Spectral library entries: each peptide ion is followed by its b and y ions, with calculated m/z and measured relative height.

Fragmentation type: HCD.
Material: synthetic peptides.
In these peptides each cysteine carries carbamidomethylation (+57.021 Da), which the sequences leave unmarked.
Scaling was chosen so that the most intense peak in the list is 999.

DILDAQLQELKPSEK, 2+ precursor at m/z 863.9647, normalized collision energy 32
460.240  999 <y4+>
229.118  563 <b2+>
1071.604  340 <y9+>
588.335  277 <y5+>
958.520  259 <y8+>
147.113  242 <y1+>
528.266  238 <b5+>
749.909  226 <y13++>
457.229  219 <b4+>
1385.727  193 <y12+>
830.462  185 <y7+>
1270.700  160 <y11+>
363.187  153 <y3+>
635.854  129 <y11++>
656.325  95 <b6+>

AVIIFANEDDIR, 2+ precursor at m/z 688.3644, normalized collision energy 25
979.448  999 <y8+>
284.197  564 <b3+>
832.380  476 <y7+>
1092.532  453 <y9+>
761.342  249 <y6+>
171.113  201 <b2+>
397.281  177 <b4+>
1205.616  136 <y10+>
288.203  110 <y2+>
603.312  93 <y10++>
546.770  77 <y9++>
490.228  72 <y8++>
544.349  62 <b5+>
647.299  53 <y5+>
518.257  50 <y4+>
615.386  37 <b6+>
175.119  32 <y1+>
403.230  26 <y3+>
729.429  5 <b7+>

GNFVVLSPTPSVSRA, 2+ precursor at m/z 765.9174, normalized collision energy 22
814.442  999 <y8+>
814.446  999 <b8+>
901.474  783 <y9+>
1014.558  512 <y10+>
418.208  453 <b4+>
517.277  406 <b5+>
319.140  366 <b3+>
717.389  347 <y7+>
717.393  347 <b7+>
1113.626  301 <y11+>
630.361  289 <b6+>
616.341  139 <y6+>
333.188  67 <y3+>
172.072  43 <b2+>
606.851  41 <y12++>
1212.695  41 <y12+>
915.493  31 <b9+>
557.317  31 <y11++>
680.385  31 <y13++>
721.394  15 <b14++>
1198.647  15 <b12+>
451.241  12 <y9++>
246.156  11 <y2+>
507.783  10 <y10++>
407.725  8 <y8++>
432.257  6 <y4+>
1285.679  3 <b13+>
1099.578  2 <b11+>
1359.763  2 <y13+>

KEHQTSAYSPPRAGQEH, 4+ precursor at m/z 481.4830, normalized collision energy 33
446.225  999 <y8++>
489.741  660 <y9++>
156.077  628 <y1+>
571.273  248 <y10++>
395.204  163 <b3+>
606.791  162 <y11++>
891.443  141 <y8+>
473.225  140 <b8++>
312.659  130 <b5++>
397.699  124 <y7++>
650.307  119 <y12++>
356.175  119 <b6++>
262.135  109 <b4++>
391.693  104 <b7++>
794.390  88 <y7+>
198.106  70 <b3++>
297.819  69 <y8+++>
978.475  61 <y9+>
285.119  46 <y2+>
782.379  46 <b7+>
523.262  41 <b4+>
700.831  24 <y13++>
258.145  23 <b2+>
516.741  19 <b9++>
555.929  18 <y15+++>
470.199  17 <y4+>
381.184  17 <y10+++>
541.237  17 <y5+>
326.830  15 <y9+++>
624.310  14 <b5+>
711.342  14 <b6+>
819.903  13 <b15++>
598.943  12 <y16+++>
697.338  10 <y6+>
1141.538  9 <y10+>
755.873  8 <b14++>
945.442  7 <b8+>
764.861  6 <y14++>
1032.474  4 <b9+>

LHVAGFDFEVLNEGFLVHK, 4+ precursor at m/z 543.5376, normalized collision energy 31
740.373  999 <b7+>
528.795  698 <y9++>
578.330  660 <y10++>
625.346  477 <b6+>
943.500  463 <y8+>
472.253  401 <y8++>
700.414  391 <y6+>
350.219  380 <b3+>
284.172  380 <y2+>
642.851  356 <y11++>
478.277  341 <b5+>
251.150  316 <b2+>
829.457  269 <y7+>
887.441  257 <b8+>
944.486  236 <b17++>
1056.584  195 <y9+>
1016.484  163 <b9+>
496.324  156 <y4+>
383.240  135 <y3+>
716.385  134 <y12++>
147.113  125 <y1+>
370.690  115 <b7++>
477.926  80 <y12+++>
444.224  73 <b8++>
1155.652  46 <y10+>
508.745  45 <b9++>
385.889  40 <y10+++>
415.232  36 <y7++>
350.711  28 <y6++>

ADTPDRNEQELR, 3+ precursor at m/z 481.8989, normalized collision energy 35
578.789  999 <y9++>
629.313  424 <y10++>
175.119  203 <y1+>
472.749  187 <y7++>
686.826  180 <y11++>
288.203  176 <y2+>
187.071  173 <b2+>
530.263  169 <y8++>
417.246  57 <y3+>
545.304  54 <y4+>
288.119  52 <b3+>
788.390  27 <y6+>

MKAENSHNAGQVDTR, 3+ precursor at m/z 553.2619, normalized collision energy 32
276.167  999 <y2+>
699.821  985 <y13++>
763.869  330 <y14++>
675.342  325 <y6+>
860.422  300 <y8+>
746.379  273 <y7+>
691.810  174 <b13++>
599.782  123 <y11++>
664.303  121 <y12++>
260.143  120 <b2+>
456.703  113 <b8++>
391.194  92 <y3+>
499.244  92 <y9++>
542.760  81 <y10++>
490.262  78 <y4+>
997.481  72 <y9+>
492.222  63 <b9++>
618.321  61 <y5+>
331.180  53 <b3+>
399.682  47 <b7++>
175.119  41 <y1+>
798.356  37 <b7+>
584.762  35 <b11++>
520.733  30 <b10++>
661.297  27 <b6+>
634.296  23 <b12++>
1084.513  23 <y10+>
1040.458  15 <b10+>
1198.556  10 <y11+>

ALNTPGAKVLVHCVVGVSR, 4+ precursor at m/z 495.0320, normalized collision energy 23
598.333  999 <y17+++>
526.636  340 <y15+++>
789.451  210 <y15++>
185.128  136 <b2+>
560.319  129 <y16+++>
636.028  109 <y18+++>
517.309  46 <y5+>
418.241  30 <y4+>
457.237  26 <y8++>
776.408  24 <y7+>
616.378  19 <y6+>
494.285  15 <y14+++>
612.848  15 <y11++>
740.924  11 <y14++>
299.171  10 <b3+>
175.119  5 <y1+>
913.467  5 <y8+>
676.895  4 <y12++>
506.771  4 <y9++>
601.356  4 <b12++>
388.708  4 <y7++>
361.219  3 <y3+>
563.313  3 <y10++>
262.151  3 <y2+>
400.219  3 <b4+>

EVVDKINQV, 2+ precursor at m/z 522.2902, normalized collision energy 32
815.462  999 <y7+>
229.118  787 <b2+>
716.394  680 <y6+>
798.436  455 <b7+>
328.187  394 <b3+>
118.086  223 <y1+>
601.367  174 <y5+>
473.272  147 <y4+>
246.145  142 <y2+>
360.188  139 <y3+>
399.721  113 <b7++>
571.309  104 <b5+>
684.393  62 <b6+>
408.235  45 <y7++>
914.531  42 <y8+>

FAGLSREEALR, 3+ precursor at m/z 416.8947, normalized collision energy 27
515.786  999 <y9++>
551.304  704 <y10++>
219.113  65 <b2+>
430.733  58 <y7++>
487.275  37 <y8++>
175.119  33 <y1+>
276.134  16 <b3+>
359.240  14 <y3+>
488.283  8 <y4+>
617.325  8 <y5+>
387.217  6 <y6++>

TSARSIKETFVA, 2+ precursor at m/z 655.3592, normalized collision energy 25
610.835  999 <b11++>
561.301  479 <b10++>
616.341  232 <b6+>
744.436  125 <b7+>
873.479  107 <b8+>
487.767  77 <b9++>
189.123  66 <y2+>
974.527  52 <b9+>
1121.595  46 <b10+>
437.239  45 <y4+>
437.243  45 <b8++>
416.225  35 <b4+>
189.087  33 <b2+>
336.192  29 <y3+>
694.377  25 <y6+>
503.257  20 <b5+>